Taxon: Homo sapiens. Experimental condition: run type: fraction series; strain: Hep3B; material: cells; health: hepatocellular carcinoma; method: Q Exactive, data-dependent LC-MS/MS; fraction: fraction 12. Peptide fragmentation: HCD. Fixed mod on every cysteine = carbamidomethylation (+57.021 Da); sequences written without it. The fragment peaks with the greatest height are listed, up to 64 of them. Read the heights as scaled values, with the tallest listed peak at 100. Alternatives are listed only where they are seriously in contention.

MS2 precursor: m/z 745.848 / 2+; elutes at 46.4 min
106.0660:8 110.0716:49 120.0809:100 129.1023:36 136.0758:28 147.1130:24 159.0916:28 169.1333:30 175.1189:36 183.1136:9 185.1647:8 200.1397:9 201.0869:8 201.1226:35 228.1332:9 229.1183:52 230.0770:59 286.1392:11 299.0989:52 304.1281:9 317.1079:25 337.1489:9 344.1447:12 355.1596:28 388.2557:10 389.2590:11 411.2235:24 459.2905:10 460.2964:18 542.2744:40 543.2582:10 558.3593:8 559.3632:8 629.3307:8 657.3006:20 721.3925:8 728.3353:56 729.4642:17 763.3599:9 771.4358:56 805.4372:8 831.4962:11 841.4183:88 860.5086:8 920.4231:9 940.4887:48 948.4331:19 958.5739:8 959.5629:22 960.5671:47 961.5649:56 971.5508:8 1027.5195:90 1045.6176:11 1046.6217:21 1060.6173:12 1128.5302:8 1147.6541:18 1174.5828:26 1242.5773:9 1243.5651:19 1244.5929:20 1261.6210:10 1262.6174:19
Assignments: 120.0809 = imm F, 136.0758 = imm Y, 175.1189 = y(1), 230.0770 = b(2), 299.0989 = b(3)-H2O, 317.1079 = b(3), 542.2744 = y(4), 657.3006 = y(5), 728.3353 = y(6), 763.3599 = b(7), 841.4183 = y(7), 940.4887 = y(8), 1027.5195 = y(9), 1174.5828 = y(10), 1244.5929 = y(11)-NH3, 1261.6210 = y(11)
ID: NDSFSVIADYFGR (secure, 99%)
Molecular formula: C67H95N17O22; Matched intensity: 45%; Source protein: Vacuolar protein sorting-associated protein 11 homolog (VPS11, Q9H270); Residues: 892-904; Measured neutral mass: 1489.681 Da